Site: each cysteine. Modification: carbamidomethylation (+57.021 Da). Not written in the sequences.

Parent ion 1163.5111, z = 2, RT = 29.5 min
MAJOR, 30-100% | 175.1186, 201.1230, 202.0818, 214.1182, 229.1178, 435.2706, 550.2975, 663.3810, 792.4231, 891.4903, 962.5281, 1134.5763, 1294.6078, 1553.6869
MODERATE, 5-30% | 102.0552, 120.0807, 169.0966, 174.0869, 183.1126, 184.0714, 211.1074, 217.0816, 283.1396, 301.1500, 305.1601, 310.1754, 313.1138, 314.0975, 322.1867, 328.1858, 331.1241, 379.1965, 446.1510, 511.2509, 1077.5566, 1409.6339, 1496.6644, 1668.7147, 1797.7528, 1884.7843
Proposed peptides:
#1 EVVNSEDGSDCGDAVELDLFR (prob. 0.99)
Mods: only the fixed ones | Calculated mass: 2325.0067 Da | Share of listed intensity explained: 96% | Backbone bonds with an ion: 19 of 20 | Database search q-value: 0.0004 | Neutral mass: 2325.008 Da | Residues the ladder does not order: E1-V2
Assigned peaks: a1 (102.0552), immonium F (120.0807), int NS-CO (174.0869), y1 (175.1186), int NS-H2O (184.0714), a2 (201.1230), int NS (202.0818), b2-H2O (211.1074), int VN (214.1182), int SE (217.0816), b2 (229.1178), int VNS-H2O (283.1396), int VNS (301.1500), y2-NH3 (305.1601), b3-H2O (310.1754), int NSE-H2O (313.1138), y2 (322.1867), b3 (328.1858), int NSE (331.1241), y3 (435.2706), int NSED (446.1510), b5-H2O (511.2509), y4 (550.2975), y5 (663.3810), y6 (792.4231), y7 (891.4903), y8 (962.5281), y9 (1077.5566), y10 (1134.5763), y11 (1294.6078), y12 (1409.6339), y13 (1496.6644), y14 (1553.6869), y15 (1668.7147), y16 (1797.7528), y17 (1884.7843)

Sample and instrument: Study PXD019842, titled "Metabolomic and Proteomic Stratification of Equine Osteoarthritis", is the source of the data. The biological material was derived from Equus caballus. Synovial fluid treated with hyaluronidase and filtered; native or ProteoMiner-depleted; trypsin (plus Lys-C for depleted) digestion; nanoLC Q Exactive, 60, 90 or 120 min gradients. Conditions of this sample: material: synovial fluid; extract: ProteoMiner depleted. The protease used was trypsin. Acquisition was done on Q Exactive.